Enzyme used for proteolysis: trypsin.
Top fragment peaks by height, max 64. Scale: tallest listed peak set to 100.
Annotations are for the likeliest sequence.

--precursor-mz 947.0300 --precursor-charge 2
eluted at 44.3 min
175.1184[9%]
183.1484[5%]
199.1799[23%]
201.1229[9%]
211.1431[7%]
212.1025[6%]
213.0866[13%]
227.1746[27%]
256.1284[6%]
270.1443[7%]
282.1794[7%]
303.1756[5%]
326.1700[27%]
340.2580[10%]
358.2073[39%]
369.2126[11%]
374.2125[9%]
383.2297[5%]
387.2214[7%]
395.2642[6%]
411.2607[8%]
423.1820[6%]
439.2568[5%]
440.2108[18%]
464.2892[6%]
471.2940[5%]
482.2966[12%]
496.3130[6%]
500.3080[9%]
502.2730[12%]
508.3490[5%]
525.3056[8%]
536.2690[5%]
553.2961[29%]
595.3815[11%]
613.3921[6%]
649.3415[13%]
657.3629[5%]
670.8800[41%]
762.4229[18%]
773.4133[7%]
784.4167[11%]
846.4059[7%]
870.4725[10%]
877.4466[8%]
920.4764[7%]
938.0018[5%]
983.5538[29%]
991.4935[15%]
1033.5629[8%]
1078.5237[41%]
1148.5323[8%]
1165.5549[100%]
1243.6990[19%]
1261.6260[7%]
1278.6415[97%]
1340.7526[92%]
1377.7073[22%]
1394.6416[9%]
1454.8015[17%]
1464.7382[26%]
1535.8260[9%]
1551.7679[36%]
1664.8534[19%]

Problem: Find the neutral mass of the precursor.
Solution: The m/z less the proton mass (1.00728), all multiplied by 2, is 1892.045 Da.

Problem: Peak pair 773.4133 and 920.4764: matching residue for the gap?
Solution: The gap comes to 147.0631. The residue that fits is phenylalanine (F), residue mass 147.0684.

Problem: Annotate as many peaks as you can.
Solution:
| m/z | ion |
|---|---|
| 358.2073 | y3 +PNK |
| 471.2940 | y4 +I |
| 773.4133 | y7 +SSQ |
| 920.4764 | y8 +F |
| 1033.5629 | y9 +L |
| 1243.6990 | y11 +PI |
| 1340.7526 | y12 +P |
| 670.8800 | y12^2+ |
| 1454.8015 | y13 +N |
| 211.1431 | b2 +LP |
| 326.1700 | b3 +D |
| 439.2568 | b4 +L |
| 553.2961 | b5 +N |
| 536.2690 | b5-NH3 |
| 183.1484 | a2 |
| 411.2607 | a4 |
| 440.2108 | int. PDLN |

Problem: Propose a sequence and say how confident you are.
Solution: LPDLNPPILFSSQIPNK (very high)

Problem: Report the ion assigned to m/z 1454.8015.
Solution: m/z 1454.8015 is assigned as y13, that is, the last 13 residues (NPPILFSSQIPNK), charge 1+.

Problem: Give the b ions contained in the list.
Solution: b2, b3, b4 and b5.